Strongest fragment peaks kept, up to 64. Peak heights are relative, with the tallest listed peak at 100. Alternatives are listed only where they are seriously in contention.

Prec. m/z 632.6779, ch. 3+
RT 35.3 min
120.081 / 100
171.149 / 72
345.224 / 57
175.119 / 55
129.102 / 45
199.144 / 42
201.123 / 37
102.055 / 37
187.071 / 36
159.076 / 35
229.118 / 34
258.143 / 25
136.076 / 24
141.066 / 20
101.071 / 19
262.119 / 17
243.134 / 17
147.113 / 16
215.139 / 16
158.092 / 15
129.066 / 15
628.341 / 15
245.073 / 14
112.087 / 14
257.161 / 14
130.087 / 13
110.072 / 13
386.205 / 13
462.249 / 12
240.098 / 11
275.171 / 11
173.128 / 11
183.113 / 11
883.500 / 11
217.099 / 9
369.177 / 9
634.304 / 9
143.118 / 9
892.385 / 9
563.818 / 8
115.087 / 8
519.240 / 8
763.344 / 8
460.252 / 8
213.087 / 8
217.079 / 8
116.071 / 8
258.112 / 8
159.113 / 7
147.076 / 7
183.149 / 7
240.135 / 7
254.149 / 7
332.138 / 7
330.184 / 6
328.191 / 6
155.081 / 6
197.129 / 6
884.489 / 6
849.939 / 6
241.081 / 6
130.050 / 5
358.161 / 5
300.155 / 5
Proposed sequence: VVVEVDESRPGVVADGLR (90%)
Modifications: none
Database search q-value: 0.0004
Neutral mass: 1895.012 Da
Order taken from the database: V3-D6, S8-R9, P10-A14, G16-L17
Assignments:
120.081 / 100 "?"
171.149 / 72 "a2"
345.224 / 57 "y3"
175.119 / 55 "y1"
129.102 / 45 "?"
199.144 / 42 "b2"
201.123 / 37 "?"
102.055 / 37 "Imm-E"
187.071 / 36 "?"
159.076 / 35 "?"
229.118 / 34 "?"
258.143 / 25 "?"
136.076 / 24 "?"
141.066 / 20 "?"
101.071 / 19 "?"
262.119 / 17 "?"
243.134 / 17 "?"
147.113 / 16 "?"
215.139 / 16 "?"
158.092 / 15 "y1-NH3"
129.066 / 15 "?"
628.341 / 15 "y12++"
245.073 / 14 "?"
112.087 / 14 "Imm-R-NH3"
257.161 / 14 "?"
130.087 / 13 "?"
110.072 / 13 "?"
386.205 / 13 "?"
462.249 / 12 "?"
240.098 / 11 "?"
275.171 / 11 "?"
173.128 / 11 "?"
183.113 / 11 "?"
883.500 / 11 "y9"
217.099 / 9 "?"
369.177 / 9 "?"
634.304 / 9 "?"
143.118 / 9 "?"
892.385 / 9 "?"
563.818 / 8 "y11++"
115.087 / 8 "?"
519.240 / 8 "?"
763.344 / 8 "?"
460.252 / 8 "y4"
213.087 / 8 "?"
217.079 / 8 "?"
116.071 / 8 "?"
258.112 / 8 "?"
159.113 / 7 "?"
147.076 / 7 "?"
183.149 / 7 "?"
240.135 / 7 "?"
254.149 / 7 "int PGV"
332.138 / 7 "?"
330.184 / 6 "?"
328.191 / 6 "?"
155.081 / 6 "?"
197.129 / 6 "?"
884.489 / 6 "?"
849.939 / 6 "?"
241.081 / 6 "?"
130.050 / 5 "?"
358.161 / 5 "?"
300.155 / 5 "?"

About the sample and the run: The sample was digested using trypsin. MS2 fragmentation method: HCD.